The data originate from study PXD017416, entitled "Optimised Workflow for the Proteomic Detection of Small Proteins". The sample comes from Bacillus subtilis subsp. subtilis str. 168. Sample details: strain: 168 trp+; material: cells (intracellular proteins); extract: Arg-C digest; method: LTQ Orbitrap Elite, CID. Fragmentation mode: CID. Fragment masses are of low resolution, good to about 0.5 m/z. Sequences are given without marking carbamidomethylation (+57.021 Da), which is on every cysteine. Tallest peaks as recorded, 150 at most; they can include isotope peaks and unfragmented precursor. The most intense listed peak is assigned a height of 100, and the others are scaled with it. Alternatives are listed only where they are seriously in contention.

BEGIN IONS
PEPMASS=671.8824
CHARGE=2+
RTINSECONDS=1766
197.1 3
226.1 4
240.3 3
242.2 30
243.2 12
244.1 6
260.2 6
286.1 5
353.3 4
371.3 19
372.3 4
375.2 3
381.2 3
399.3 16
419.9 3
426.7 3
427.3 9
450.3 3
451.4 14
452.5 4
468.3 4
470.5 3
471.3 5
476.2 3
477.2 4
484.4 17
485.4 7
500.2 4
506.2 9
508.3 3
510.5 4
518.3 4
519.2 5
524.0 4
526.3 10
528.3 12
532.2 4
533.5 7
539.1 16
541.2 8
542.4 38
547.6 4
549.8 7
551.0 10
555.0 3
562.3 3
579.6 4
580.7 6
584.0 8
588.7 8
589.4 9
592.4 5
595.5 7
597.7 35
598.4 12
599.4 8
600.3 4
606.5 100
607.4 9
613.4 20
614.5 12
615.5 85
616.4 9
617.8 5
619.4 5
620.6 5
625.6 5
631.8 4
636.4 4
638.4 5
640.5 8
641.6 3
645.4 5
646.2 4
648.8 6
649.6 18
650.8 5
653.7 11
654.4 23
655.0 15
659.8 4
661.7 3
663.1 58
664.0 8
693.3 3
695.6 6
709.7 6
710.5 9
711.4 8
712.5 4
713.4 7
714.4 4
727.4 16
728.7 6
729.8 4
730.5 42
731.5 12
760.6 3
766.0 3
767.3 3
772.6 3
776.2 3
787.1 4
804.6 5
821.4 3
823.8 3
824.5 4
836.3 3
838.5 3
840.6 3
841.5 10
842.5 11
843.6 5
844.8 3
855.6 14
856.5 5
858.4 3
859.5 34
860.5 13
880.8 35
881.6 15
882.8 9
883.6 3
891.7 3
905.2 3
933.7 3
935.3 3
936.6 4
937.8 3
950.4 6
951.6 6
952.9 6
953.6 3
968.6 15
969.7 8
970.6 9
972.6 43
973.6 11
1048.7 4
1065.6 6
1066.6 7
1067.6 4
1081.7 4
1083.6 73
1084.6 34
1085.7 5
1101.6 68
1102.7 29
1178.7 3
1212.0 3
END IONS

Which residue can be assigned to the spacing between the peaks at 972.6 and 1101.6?
They sit 129.0 apart, and that matches glutamate (E) (residue mass 129.0).

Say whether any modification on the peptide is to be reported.
Modifications to report: none.

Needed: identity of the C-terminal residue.
L/I, that is, leucine or isoleucine.

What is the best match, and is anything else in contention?
- IKELENKLDQL (prob. 99%)

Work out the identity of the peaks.
606.5 b10^2+ or y10-H2O^2+, 615.5 y10^2+, 1083.6 b9, 1101.6 y9, 663.1 parent-H2O^2+, 972.6 y8, 730.5 y6, 542.4 b9^2+ or y9-H2O^2+, 1084.6 b9 13C, 859.5 y7, 242.2 b2, 1102.7 y9 13C, 613.4 b5, 371.3 b3, 484.4 b4, 727.4 b6, 968.6 b8, 855.6 b7, 860.5 y7 13C, 731.5 y6 13C, 842.5 y7-NH3, 973.6 y8 13C, 616.4 y5, 710.5 b6-NH3, 969.7 b8 13C, 1066.6 b9-NH3, 595.5 b5-H2O, 485.4 b4 13C, 713.4 y6-NH3, 1065.6 b9-H2O, 260.2 y2, 843.6 y7-NH3 13C, 856.5 b7 13C, 471.3 y4-NH3, 372.3 b3 13C, 353.3 b3-H2O, 1067.6 b9-NH3 13C, 838.5 b7-NH3, 375.2 y3

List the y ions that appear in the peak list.
y2, y3, y5, y6, y7, y8, y9 and y10.

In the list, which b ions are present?
b2, b3, b4, b5, b6, b7, b8 and b9.